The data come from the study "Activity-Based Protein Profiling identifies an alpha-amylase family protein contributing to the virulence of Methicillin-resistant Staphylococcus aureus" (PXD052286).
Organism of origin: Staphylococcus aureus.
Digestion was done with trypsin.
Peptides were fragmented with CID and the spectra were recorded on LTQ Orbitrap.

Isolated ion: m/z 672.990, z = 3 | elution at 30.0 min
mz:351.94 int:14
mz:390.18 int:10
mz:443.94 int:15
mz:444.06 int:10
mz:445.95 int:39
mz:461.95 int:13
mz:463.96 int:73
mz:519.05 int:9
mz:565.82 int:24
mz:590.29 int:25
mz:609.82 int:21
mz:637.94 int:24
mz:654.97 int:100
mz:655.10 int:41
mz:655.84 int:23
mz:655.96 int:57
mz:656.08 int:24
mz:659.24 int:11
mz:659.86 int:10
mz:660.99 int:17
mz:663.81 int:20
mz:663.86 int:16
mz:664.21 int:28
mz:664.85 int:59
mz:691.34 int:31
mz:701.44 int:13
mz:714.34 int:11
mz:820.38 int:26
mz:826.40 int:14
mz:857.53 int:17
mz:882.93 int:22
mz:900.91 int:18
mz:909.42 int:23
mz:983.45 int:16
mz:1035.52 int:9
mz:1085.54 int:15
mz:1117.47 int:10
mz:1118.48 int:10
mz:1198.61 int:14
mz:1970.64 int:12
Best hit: AKPSTLTDGYYETSIHSF
How sure: fairly high
Modified residues: none
Calculated mass: 2015.9476 Da
Bond coverage: 7 of 17
Protein match: Xanthine phosphoribosyltransferase (xpt, Q99WJ1)
Position in protein: 82-99
Taxon: Staphylococcus aureus
Observed mass: 2015.948 Da
Cleavage: one end was not made by the enzyme
Order not fixed by the main ion series: A1-K2, P3-Y10, S14-I15, S17-F18
Annotation: {"y3": 390.18, "y5": 590.29, "b12++": 663.81, "y6": 691.34, "b13++": 714.34, "y7": 820.38, "b16++": 882.93, "y16++": 909.42, "y8": 983.45}